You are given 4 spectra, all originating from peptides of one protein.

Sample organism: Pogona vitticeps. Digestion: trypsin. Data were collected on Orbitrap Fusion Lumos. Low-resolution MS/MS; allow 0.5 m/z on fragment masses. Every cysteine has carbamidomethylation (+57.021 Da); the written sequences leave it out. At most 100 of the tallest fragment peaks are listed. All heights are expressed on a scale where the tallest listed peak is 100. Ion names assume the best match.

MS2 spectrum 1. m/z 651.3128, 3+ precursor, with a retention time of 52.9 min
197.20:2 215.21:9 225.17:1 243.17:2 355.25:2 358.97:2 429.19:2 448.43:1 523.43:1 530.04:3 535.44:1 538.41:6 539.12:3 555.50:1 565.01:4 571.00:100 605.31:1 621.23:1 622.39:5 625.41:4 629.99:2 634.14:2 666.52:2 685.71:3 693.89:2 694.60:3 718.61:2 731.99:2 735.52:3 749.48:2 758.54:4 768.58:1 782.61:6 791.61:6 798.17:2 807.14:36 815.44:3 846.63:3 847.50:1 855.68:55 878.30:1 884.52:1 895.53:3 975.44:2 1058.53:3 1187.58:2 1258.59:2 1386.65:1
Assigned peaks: 622.39 [y5] | 735.52 [y6 +I] | 895.53 [y7 +C] | 1058.53 [y8 +Y] | 530.04 [y8^2] | 1187.58 [y9 +E] | 1258.59 [y10 +A] | 629.99 [y10^2] | 1386.65 [y11 +Q] | 758.54 [y12^2 +E] | 807.14 [y13^2 +P] | 855.68 [y14^2 +P] | 571.00 [y14^3] | 243.17 [b2 +EL] | 846.63 [y14-H2O^2] | 215.21 [a2]
Likeliest peptide: ELPPEQAEYCISRMTK [0.99]

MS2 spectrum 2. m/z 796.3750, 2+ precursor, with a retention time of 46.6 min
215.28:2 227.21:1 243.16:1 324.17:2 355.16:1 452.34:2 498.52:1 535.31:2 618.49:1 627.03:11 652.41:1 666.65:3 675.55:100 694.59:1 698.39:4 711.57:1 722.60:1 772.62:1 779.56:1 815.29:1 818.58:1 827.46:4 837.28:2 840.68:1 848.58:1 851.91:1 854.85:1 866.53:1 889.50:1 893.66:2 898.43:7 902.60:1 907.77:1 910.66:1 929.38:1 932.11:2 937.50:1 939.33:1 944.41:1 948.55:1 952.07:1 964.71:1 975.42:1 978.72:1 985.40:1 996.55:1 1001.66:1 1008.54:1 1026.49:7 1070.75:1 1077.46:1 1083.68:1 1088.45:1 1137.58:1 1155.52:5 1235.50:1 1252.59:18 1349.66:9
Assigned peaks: 698.39 [y5] | 827.46 [y6 +E] | 898.43 [y7 +A] | 1026.49 [y8 +Q] | 1155.52 [y9 +E] | 1252.59 [y10 +P] | 627.03 [y10^2] | 1349.66 [y11 +P] | 675.55 [y11^2] | 215.28 [a2]
Likeliest peptide: ELPPEQAEYCISR [0.99]

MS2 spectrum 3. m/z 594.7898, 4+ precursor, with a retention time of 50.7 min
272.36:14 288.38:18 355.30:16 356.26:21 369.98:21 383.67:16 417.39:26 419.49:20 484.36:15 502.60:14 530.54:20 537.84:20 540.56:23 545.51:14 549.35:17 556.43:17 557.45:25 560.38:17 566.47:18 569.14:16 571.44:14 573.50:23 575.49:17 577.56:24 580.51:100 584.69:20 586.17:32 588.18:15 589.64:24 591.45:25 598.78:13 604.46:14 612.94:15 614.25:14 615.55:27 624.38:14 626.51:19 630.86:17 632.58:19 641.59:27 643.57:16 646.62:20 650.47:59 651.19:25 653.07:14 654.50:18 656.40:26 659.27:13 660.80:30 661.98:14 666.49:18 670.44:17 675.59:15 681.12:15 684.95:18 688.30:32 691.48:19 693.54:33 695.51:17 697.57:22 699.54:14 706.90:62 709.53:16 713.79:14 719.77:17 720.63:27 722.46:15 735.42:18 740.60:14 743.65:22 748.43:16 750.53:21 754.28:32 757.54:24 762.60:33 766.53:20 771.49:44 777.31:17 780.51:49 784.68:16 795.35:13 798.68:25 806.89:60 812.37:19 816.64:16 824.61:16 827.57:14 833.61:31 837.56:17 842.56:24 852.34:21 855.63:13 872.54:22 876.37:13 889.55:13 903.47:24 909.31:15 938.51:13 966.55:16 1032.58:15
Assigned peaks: 417.39 [y3 +EIR] | 580.51 [y4 +Y] | 693.54 [y5 +L] | 780.51 [y6 +S] | 903.47 [b8] | 842.56 [b15^2] | 670.44 [b6-H2O] | 288.38 [y2 or b5^2] | 688.30 [y17^3 or b6] | 833.61 [b15-H2O^2 or y7-H2O]
Likeliest peptide: GKEEMLSQKDYESASLYEIR [0.99]

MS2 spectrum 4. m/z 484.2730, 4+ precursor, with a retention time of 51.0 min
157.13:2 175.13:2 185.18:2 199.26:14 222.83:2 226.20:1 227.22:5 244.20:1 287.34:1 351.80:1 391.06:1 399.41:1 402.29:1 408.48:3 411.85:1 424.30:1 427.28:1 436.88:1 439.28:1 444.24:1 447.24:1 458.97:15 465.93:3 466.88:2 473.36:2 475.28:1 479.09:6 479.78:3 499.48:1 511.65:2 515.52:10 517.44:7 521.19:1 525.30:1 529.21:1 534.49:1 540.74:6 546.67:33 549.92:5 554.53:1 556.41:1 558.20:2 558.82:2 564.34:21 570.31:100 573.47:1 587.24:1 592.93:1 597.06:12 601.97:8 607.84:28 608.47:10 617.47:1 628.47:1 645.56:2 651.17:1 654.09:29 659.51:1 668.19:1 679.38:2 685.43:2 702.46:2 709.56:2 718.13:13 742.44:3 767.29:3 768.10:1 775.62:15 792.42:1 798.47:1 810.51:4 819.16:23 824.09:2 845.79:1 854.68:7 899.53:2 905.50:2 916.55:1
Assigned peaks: 175.13 [y1 +R] | 408.48 [y6^2] | 458.97 [y7^2 +T] | 515.52 [y8^2 +I] | 597.06 [y9^2 +Y] | 654.09 [y10^2 +N] | 718.13 [y11^2 +K] | 775.62 [y12^2 +D] | 517.44 [y12^3] | 819.16 [y13^2 +S] | 546.67 [y13^3] | 854.68 [y14^2 +A] | 570.31 [y14^3] | 227.22 [b2 +IL] | 742.44 [b7] | 905.50 [b8 +Y] | 685.43 [y5-NH3] | 899.53 [y7-NH3] | 199.26 [a2] | 564.34 [y14-H2O^3 or y14-NH3^3] | 607.84 [y15^3 or b11-H2O^2]
Likeliest peptide: ILASDKNYITIEELRR [0.99]

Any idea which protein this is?
Alpha-actinin-3 (ACTN3, A0A6J0V847).

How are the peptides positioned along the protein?
GKEEMLSQKDYESASLYEIR (421-440), ILASDKNYITIEELRR (839-854), ELPPEQAEYCISR (855-867), ELPPEQAEYCISRMTK (855-870).

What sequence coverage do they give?
52 out of 896 residues (6%).